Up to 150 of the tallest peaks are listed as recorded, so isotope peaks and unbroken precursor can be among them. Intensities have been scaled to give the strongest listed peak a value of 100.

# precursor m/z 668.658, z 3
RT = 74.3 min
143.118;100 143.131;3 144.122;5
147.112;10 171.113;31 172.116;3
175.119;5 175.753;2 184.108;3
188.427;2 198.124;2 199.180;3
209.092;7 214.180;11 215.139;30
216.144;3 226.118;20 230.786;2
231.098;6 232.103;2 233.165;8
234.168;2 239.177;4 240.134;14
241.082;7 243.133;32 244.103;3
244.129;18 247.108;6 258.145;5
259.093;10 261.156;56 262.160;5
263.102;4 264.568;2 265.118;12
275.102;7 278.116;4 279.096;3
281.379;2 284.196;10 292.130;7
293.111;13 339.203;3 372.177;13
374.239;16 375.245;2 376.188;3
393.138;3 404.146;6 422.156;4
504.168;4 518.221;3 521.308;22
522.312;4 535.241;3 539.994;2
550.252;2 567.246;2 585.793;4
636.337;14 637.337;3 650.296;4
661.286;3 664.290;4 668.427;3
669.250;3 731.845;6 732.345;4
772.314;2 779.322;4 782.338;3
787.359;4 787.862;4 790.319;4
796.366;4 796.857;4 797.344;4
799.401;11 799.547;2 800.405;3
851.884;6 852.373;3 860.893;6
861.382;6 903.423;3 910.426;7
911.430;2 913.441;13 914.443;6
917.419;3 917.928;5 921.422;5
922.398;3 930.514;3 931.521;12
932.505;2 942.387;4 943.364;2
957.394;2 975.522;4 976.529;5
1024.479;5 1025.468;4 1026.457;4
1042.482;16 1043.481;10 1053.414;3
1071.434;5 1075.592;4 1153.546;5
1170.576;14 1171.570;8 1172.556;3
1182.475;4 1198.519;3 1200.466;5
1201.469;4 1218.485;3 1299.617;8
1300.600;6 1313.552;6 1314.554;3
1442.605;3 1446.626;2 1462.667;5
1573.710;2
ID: GILEEYEKENYDFLNK
Estimated probability: 0.99
Modified residues: none | Chemical formula: C91H134N20O31 | Explained intensity: 69% | Bonds covered: 14 of 15 | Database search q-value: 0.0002 | Protein: Regulator of G-protein signaling 9 (Rgs9, O54828) | Position in protein: 134-149 | Species: Mus musculus | Measured neutral mass: 2002.952 Da | Order not fixed by the main ion series: G1-I2
Identified fragments: a2 (143.118), y2 (261.156), int. LE (243.133), b2 (171.113), int. LE-CO (215.139), y4 (521.308), y2-NH3 (244.129), y8 (1042.482), y3 (374.239), y9 (1170.576), y5 (636.337), int. EK-H2O (240.134), int. EY (293.111), int. LEE (372.177), y7 (913.441), int. EY-CO (265.118), y6 (799.401), b3 (284.196), y8 M+1 (1043.481), y1 (147.112), int. EE (259.093), y10 (1299.617), y9 M+1 (1171.570), int. EY-H2O (275.102), int. EE-H2O (241.082), y11^2 (731.845), y7 M+1 (914.443), y13^2 (860.893), int. EE-CO (231.098), int. EEY-H2O (404.146), y13-H2O^2 (851.884), y2 M+1 (262.160), a2 M+1 (144.122), y8-H2O (1024.479), int. EK (258.145), y9-NH3 (1153.546), y11^2 M+1 (732.345), y4 M+1 (522.312), y12^2 (796.366), y12-H2O^2 (787.359), int. NY (278.116), y12-H2O^2 M+1 (787.862), int. EEY (422.156), int. DF (263.102), y9^2 (585.793), y6 M+1 (800.405), b2 M+1 (172.116), y13-NH3^2 (852.373), y5 M+1 (637.337), int. LEEY (535.241), int. LE-CO M+1 (216.144), int. NYD (393.138), int. YD (279.096), int. DFL (376.188), y3 M+1 (375.245), int. EE-CO M+1 (232.103), int. EYEK (550.252), y12-H2O (1573.710)

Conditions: Organisms in this study: Bos taurus and Mus musculus. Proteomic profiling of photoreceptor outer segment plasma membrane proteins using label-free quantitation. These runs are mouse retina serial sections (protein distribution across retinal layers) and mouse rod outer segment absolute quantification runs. Sample details: material: retina serial section; section number: 2. Enzymatic digestion was performed using trypsin. Fragmentation was carried out by HCD, with Q Exactive HF as the instrument.